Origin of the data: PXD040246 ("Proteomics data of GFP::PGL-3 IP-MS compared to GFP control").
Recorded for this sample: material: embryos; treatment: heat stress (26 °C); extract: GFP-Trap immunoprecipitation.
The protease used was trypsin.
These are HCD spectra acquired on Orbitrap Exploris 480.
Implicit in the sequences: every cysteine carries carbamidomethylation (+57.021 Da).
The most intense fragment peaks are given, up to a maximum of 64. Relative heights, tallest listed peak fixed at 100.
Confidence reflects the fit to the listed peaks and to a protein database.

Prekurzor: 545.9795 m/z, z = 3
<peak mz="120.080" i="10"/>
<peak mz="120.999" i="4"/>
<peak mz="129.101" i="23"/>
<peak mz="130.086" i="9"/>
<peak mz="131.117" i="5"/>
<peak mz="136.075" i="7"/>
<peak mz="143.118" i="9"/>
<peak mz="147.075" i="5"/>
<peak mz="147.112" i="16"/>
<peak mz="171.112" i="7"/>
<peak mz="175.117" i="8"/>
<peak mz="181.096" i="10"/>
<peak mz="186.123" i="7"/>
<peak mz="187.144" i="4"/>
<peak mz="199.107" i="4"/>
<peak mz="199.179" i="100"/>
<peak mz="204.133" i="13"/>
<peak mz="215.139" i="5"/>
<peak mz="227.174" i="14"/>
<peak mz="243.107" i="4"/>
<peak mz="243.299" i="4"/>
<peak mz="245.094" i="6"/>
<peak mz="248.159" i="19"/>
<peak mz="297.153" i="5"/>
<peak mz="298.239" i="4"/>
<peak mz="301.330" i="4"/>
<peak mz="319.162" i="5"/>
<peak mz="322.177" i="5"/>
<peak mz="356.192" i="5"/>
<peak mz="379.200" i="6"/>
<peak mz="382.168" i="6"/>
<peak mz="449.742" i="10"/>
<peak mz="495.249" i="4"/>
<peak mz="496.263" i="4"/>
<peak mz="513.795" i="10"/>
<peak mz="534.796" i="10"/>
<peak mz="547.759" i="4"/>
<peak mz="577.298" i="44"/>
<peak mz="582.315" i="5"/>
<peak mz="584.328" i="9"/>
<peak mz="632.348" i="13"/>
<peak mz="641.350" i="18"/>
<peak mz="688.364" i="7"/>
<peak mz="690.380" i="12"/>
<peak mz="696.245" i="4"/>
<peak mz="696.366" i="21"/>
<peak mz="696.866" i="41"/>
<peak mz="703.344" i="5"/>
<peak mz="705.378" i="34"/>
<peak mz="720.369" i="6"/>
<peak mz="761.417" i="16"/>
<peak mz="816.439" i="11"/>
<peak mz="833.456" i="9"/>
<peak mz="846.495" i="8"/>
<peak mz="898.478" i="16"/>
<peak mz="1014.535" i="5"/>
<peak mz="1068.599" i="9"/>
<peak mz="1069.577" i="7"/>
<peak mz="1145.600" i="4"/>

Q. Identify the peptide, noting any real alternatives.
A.
#1 LIQNVGLHAIPTMTK - 99%

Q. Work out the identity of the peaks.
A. y1 147.112; y2 248.159; y3 379.200; y5 577.298; y6 690.380; y7 761.417; y8 898.478; y8²⁺ 449.742; y10²⁺ 534.796; y11²⁺ 584.328; y12²⁺ 641.350; y13²⁺ 705.378; b2 227.174; y1-H2O 129.101; y1-NH3 130.086; y3-H2O²⁺ 181.096; y12-H2O²⁺ 632.348; y13-NH3²⁺ 696.866; a2 199.179; int. GL-CO 143.118; int. GL 171.112; int. PT 199.107; int. QN 243.107; int. IQN 356.192

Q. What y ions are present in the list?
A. y1, y2, y3, y5, y6, y7, y8, y10, y11, y12 and y13.

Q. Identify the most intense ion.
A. The m/z 199.179 peak is a2, meaning the first 2 residues (LI), charge 1+, minus CO.